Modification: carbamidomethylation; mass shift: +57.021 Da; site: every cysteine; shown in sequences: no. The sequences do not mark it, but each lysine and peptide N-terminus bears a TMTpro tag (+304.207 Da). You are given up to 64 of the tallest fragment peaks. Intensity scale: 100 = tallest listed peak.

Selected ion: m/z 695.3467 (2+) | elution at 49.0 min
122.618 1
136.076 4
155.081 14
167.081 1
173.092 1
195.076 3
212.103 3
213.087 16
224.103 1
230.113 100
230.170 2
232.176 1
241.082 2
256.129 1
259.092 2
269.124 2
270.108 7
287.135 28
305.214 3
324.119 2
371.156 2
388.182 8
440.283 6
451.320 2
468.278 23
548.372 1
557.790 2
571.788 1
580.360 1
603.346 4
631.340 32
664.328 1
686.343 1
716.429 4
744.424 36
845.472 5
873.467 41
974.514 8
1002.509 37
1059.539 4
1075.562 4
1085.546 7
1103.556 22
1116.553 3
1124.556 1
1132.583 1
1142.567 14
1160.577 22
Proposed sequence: YYLEETGPN (99%)
Mods: only the fixed ones; Chemical formula: C57[13C]7H93N11[15N]2O21; Theoretical neutral mass: 1388.6785 Da; Mass error: +0.3 ppm; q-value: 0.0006; From protein: Malonyl-CoA decarboxylase, mitochondrial (Mlycd, Q99J39); Residues: 455-463; Specificity: one end was not made by the enzyme
Ions assigned:
- 230.113: y2 +PN
- 287.135: y3 +G
- 388.182: y4 +T
- 468.278: b1 +Y
- 631.340: b2 +Y
- 744.424: b3 +L
- 873.467: b4 +E
- 1002.509: b5 +E
- 1103.556: b6 +T
- 1160.577: b7 +G
- 212.103: y2-18
- 213.087: y2-17
- 269.124: y3-18
- 270.108: y3-17
- 371.156: y4-17
- 1085.546: b6-18
- 1142.567: b7-18
- 440.283: a1
- 603.346: a2
- 716.429: a3
- 845.472: a4
- 974.514: a5
- 1075.562: a6
- 1132.583: a7
- 686.343: parent-18^2+
- 155.081: int GP
- 241.082: int EE-18
- 256.129: int TGP
- 259.092: int EE
- 136.076: immonium Y
- 305.214: cleaved tag

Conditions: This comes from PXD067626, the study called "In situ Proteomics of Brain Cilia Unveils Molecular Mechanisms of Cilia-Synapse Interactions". This one is from Mus musculus. Sample details: extract: streptavidin-enriched biotinylated proteins; fraction: fraction 2. The protease here was trypsin. For these spectra the fragmentation method was HCD.